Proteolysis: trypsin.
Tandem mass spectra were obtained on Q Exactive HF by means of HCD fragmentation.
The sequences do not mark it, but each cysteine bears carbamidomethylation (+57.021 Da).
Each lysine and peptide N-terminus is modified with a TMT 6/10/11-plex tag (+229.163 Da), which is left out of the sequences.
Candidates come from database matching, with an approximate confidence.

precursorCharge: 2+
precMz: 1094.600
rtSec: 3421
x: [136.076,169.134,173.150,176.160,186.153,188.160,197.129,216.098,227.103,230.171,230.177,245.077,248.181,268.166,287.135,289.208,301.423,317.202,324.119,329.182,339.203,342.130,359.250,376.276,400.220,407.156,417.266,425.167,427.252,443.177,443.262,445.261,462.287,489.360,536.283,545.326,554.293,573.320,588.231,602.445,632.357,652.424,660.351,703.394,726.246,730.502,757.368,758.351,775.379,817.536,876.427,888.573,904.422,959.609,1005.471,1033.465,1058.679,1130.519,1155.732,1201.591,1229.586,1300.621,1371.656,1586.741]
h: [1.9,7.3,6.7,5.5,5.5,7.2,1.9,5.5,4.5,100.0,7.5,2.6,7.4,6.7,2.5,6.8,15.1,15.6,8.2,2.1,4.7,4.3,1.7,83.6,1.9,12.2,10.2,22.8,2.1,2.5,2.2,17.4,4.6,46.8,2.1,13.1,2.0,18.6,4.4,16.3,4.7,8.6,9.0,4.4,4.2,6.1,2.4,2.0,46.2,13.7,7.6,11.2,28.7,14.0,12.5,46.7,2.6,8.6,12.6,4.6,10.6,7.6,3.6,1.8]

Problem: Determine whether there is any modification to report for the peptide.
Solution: The answer is no.

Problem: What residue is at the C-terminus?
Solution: K, lysine.

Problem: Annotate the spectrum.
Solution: 230.171 -> cleaved tag; 376.276 -> y(1); 489.360 -> y(2); 1033.465 -> b(7); 775.379 -> b(5); 904.422 -> b(6); 573.320 -> b(3); 445.261 -> b(2); 602.445 -> y(3); 317.202 -> b(1); 959.609 -> y(7); 817.536 -> y(5); 545.326 -> a(3); 1155.732 -> y(9); 1005.471 -> a(7); 888.573 -> y(6); 1229.586 -> b(9); 417.266 -> a(2); 660.351 -> b(4); 1130.519 -> b(8); 876.427 -> a(6); 1300.621 -> b(10); 169.134 -> PV-28 internal; 289.208 -> a(1); 268.166 -> PVA internal; 730.502 -> y(4); 216.098 -> QS internal; 339.203 -> PVAA internal; 632.357 -> a(4); 1201.591 -> a(9); 227.103 -> EP internal; 1371.656 -> b(11); 245.077 -> DE internal; 1058.679 -> y(8); 287.135 -> ASQ internal; 757.368 -> b(5)-18; 427.252 -> b(2)-18; 329.182 -> SQL internal; 554.293 -> PVAASQ internal; 758.351 -> b(5)-17; 400.220 -> ASQL internal; 197.129 -> PV internal; 1586.741 -> b(13); 359.250 -> y(1)-17

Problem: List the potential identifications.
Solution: {"SQQSDEEPVAASQLLK": 0.99}

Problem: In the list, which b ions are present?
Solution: b1, b2, b3, b4, b5, b6, b7, b8, b9, b10, b11 and b13.

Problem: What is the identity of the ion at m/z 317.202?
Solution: m/z 317.202 = b(1); the first residue (S), charge 1+.

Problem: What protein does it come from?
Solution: E3 ubiquitin-protein ligase UBR4 (Ubr4, A2AN08), residues 3108 to 3123.